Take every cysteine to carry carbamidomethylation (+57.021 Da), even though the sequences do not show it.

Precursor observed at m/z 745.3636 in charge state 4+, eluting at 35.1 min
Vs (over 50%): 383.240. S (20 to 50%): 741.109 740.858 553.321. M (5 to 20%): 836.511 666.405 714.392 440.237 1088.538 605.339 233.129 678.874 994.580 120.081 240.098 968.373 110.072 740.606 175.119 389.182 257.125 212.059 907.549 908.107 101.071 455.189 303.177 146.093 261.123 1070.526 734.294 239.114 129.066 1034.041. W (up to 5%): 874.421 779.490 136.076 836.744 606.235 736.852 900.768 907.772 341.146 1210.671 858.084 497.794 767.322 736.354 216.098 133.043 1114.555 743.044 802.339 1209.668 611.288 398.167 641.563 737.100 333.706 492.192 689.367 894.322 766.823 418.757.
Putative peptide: TGEKPYQCNQCGKAFSQSAGLILHQR
Est. probability: 90%
Alternatives: none close
Elemental formula: C126H200N40O40S2
Calculated monoisotopic mass: 2977.4287 Da
Share of listed intensity explained: 51%
Bonds covered: 12 of 25
From protein: Zinc finger protein with KRAB and SCAN domains 8 (ZKSCAN8, Q15776)
Precursor neutral mass: 2977.425 Da
Matched peaks:
101.071 → immonium Q
110.072 → immonium H
120.081 → immonium F
129.066 → int AG
133.043 → immonium C(cam)
136.076 → immonium Y
175.119 → y(1)
216.098 → int SQ
233.129 → int PY-CO
261.123 → int PY
303.177 → y(2)
333.706 → y(5)++
389.182 → int PYQ
418.757 → y(7)++
440.237 → y(3)
497.794 → y(9)++
553.321 → y(4)
605.339 → y(11)++
666.405 → y(5)
678.874 → y(12)++
714.392 → y(13)++
740.858 → precursor-H2O++++
741.109 → precursor-NH3++++
779.490 → y(6)
836.511 → y(7)
907.549 → y(8)
994.580 → y(9)
1209.668 → y(11)
1210.671 → y(11) isotope

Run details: The origin of the sample is Homo sapiens. Spectra were acquired by HCD fragmentation.